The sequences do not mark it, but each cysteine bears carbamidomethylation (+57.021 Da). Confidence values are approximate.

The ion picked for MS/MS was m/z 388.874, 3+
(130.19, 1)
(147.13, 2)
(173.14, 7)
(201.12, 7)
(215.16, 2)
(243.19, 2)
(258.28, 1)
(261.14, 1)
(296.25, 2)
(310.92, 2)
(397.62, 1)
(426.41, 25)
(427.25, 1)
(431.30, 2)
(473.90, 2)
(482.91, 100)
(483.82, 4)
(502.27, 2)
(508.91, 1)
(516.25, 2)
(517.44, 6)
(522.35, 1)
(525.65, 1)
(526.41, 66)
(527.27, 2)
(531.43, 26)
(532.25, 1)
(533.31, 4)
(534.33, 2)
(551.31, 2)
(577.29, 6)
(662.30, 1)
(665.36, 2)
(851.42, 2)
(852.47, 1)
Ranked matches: {"LSLGEYAHFK": "firm, 99%"}
PTMs: none
Calculated monoisotopic mass: 1163.5975 Da
Explained intensity: 74%
Bonds covered: 4 of 9
Residues whose order the peaks leave open: G4-E5, Y6-K10
Peaks accounted for: 173.14 [a2]; 201.12 [b2]; 426.41 [y7++]; 482.91 [y8++]; 517.44 [y9-H2O++]; 526.41 [y9++]; 665.36 [y5]; 851.42 [y7]

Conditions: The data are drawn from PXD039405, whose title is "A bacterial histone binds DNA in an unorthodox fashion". Experimental condition: organism: Bdellovibrio bacteriovorus; material: cells; extract: sucrose gradient top fraction (soluble cytosolic proteins); method: LTQ Orbitrap Velos, CID, 120 min stepped gradient. Enzyme used for proteolysis: trypsin. Fragmentation was done with CID. The fragment scans are low resolution (about ±0.5 m/z).